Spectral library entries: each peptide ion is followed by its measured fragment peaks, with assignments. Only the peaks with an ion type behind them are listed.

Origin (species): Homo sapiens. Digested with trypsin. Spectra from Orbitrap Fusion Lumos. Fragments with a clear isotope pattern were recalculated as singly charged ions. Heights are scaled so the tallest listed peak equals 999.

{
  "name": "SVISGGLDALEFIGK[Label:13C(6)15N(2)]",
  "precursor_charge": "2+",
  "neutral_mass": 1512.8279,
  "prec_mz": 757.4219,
  "ions": {"120.081": [151, "Imm-F"], "159.113": [259, "a2"], "187.107": [278, "b2"], "212.148": [121, "y2"], "300.192": [120, "b3"], "472.303": [64, "y4"], "601.342": [102, "y5"], "696.416": [53, "y6-18"], "900.490": [123, "y8"], "1070.604": [105, "y10"], "1127.622": [368, "y11"], "1214.650": [999, "y12"], "1327.737": [172, "y13"]}
}
Posterior probability: 99%

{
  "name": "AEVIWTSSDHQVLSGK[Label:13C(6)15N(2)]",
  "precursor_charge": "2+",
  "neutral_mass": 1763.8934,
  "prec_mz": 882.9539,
  "ions": {"159.092": [22, "Imm-W"], "173.092": [20, "a2"], "201.087": [162, "b2"], "212.149": [45, "y2"], "299.181": [107, "y3"], "300.156": [419, "b3"], "385.245": [53, "a4"], "412.265": [83, "y4"], "413.240": [138, "b4"], "511.334": [40, "y5"], "571.324": [26, "a5"], "599.320": [61, "b5"], "639.393": [32, "y6"], "667.834": [21, "y12-18^2"], "700.367": [29, "b6"], "776.452": [88, "y7"], "891.479": [44, "y8"], "978.510": [95, "y9"], "1047.532": [19, "y10-18"], "1065.543": [314, "y10"], "1126.521": [22, "b10"], "1148.577": [54, "y11-18"], "1166.590": [593, "y11"], "1254.578": [63, "b11"], "1334.653": [88, "y12-18"], "1352.668": [940, "y12"], "1447.742": [38, "y13-18"], "1465.755": [201, "y13"], "1466.736": [138, "b13"], "1535.750": [21, "b14-18"], "1553.761": [26, "b14"], "1564.823": [121, "y14"], "1764.903": [999, "p"]}
}
Posterior probability: 99%

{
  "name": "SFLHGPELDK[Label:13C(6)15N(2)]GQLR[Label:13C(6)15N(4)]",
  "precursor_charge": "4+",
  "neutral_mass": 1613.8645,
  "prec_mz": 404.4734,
  "ions": {"110.071": [122, "Imm-H"], "120.081": [274, "Imm-F"], "127.087": [31, "int GP-28"], "155.082": [25, "int GP"], "185.128": [52, "y1"], "195.088": [51, "int HG"], "207.113": [516, "a2"], "223.156": [48, "int LH-28"], "234.124": [54, "b4-18^2"], "235.108": [42, "b2"], "251.150": [178, "int LH"], "284.124": [43, "int GPE"], "298.212": [34, "y2"], "421.183": [37, "int HGPE"], "426.271": [27, "y3"], "483.292": [359, "y4"], "619.401": [221, "y5"], "625.339": [23, "y11-18^2"], "734.427": [222, "y6"], "847.511": [155, "y7"], "958.544": [97, "y8-18"], "976.553": [97, "y8"], "1073.607": [187, "y9"], "1112.614": [64, "y10-18"], "1130.628": [758, "y10"], "1249.674": [61, "y11-18"], "1267.688": [999, "y11"], "1362.760": [31, "y12-18"], "1380.772": [229, "y12"], "1527.842": [78, "y13"]}
}
Posterior probability: 99%